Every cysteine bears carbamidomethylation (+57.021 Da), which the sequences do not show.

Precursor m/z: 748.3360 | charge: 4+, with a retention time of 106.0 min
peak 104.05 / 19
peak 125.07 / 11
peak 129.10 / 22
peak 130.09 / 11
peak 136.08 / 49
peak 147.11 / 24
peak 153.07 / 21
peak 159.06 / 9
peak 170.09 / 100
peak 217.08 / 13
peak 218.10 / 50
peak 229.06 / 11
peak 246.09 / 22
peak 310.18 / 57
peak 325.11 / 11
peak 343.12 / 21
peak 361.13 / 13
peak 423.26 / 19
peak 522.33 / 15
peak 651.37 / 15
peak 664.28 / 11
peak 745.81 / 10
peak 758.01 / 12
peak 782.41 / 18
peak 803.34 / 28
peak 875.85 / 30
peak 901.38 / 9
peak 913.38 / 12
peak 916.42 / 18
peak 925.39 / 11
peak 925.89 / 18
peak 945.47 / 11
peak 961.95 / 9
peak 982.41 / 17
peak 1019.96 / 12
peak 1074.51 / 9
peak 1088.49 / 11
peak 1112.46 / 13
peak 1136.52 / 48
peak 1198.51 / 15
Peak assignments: 147.11 is y1; 310.18 is y2; 423.26 is y3; 522.33 is y4; 651.37 is y5; 782.41 is y6; 945.47 is y7; 1074.51 is y8; 961.95 is y15^2; 1136.52 is y18^2; 758.01 is y18^3; 246.09 is b2; 901.38 is b16^2; 129.10 is y1-18; 130.09 is y1-17; 229.06 is b2-17; 218.10 is a2; 217.08 is int. SE; 361.13 is int. GSSE; 104.05 is imm(M); 136.08 is imm(Y)
Proposed sequence: NMGSSELPHDERYDVADEYMEVIYK, 99%
Modified residues: none
Formula: C129H192N32O46S2
Calculated monoisotopic mass: 2989.3110 Da
Precursor mass error: +1.3 ppm
Share of listed intensity explained: 55%
Cleavages seen: 12 of 24
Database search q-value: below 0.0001

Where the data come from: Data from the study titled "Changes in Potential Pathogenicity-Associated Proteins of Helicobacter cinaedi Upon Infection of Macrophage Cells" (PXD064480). Origin (species): Helicobacter cinaedi CCUG 18818 = ATCC BAA-847. Conditions of this sample: strain: ATCC BAA-847. Proteolysis was carried out with trypsin. Note that the instrument was Q Exactive HF.